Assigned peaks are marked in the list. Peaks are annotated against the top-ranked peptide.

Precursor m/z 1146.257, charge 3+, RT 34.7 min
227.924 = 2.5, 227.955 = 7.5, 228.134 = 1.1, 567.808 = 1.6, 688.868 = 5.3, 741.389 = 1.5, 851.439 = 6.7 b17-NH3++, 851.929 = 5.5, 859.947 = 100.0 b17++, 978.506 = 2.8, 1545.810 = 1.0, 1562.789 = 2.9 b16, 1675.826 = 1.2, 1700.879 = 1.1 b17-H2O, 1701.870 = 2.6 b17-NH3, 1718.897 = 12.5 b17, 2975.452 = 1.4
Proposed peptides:
  ALQAAGPGRPAEGAWERPARTGLLTC[Carbamidomethyl]FSWGPR, low, 60%
Observed mass: 3435.749 Da

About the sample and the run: Species listed for the study: Mus musculus and Heterocephalus glaber. The study asks how naked mole-rat hearts handle glycogen under anoxia and whether amylase protein is present in naked mole-rat and mouse organs. Heart, liver and brain homogenates from both species were separated by SDS-PAGE, and bands in the expected amylase size ranges were excised and analysed by proteomics to verify amylase. Sample conditions: extract: in-gel tryptic digest. Protease: trypsin. Acquired on Orbitrap Exploris 480 with HCD.